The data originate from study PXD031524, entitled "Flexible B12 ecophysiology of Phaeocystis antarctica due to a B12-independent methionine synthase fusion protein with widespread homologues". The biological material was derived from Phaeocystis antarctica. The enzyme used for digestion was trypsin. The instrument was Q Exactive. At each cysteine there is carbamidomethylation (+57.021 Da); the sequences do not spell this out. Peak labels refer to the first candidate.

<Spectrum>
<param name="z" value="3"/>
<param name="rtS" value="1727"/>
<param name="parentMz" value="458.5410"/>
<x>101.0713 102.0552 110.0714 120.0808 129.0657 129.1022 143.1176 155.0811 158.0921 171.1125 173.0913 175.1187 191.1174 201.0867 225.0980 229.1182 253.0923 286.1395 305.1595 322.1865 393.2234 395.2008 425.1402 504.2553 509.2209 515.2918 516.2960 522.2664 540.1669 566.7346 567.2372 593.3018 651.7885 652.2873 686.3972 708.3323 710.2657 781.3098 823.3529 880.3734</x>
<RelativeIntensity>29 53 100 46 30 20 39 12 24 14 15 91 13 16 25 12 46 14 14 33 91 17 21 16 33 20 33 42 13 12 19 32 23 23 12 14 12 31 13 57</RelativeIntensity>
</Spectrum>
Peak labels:
175.1187: y1 +R
322.1865: y2 +F
393.2234: y3 +A
522.2664: y4 +E
593.3018: y5 +A
708.3323: y6 +D
823.3529: y7 +D
880.3734: y8 +G
509.2209: y9++ +H
566.7346: y10++ +D
651.7885: y12++ +GI
129.0657: b2 +AG
781.3098: b8
158.0921: y1-NH3
305.1595: y2-NH3
504.2553: y4-H2O
101.0713: a2
143.1176: int GI-CO
171.1125: int GI
173.0913: int AE-CO
201.0867: int AE
225.0980: int DH-CO
229.1182: int ID
253.0923: int DH
286.1395: int GID
425.1402: int DHGD
102.0552: Imm-E
110.0714: Imm-H
120.0808: Imm-F
652.2873: y12++ isotope
Shortlist:
* AGIDHGDDAEAFR: confident
Formula: C57H84N18O22 | Monoisotopic mass: 1372.6008 Da | Explained intensity: 85% | Taxon: Phaeocystis antarctica | Residues the ladder does not order: none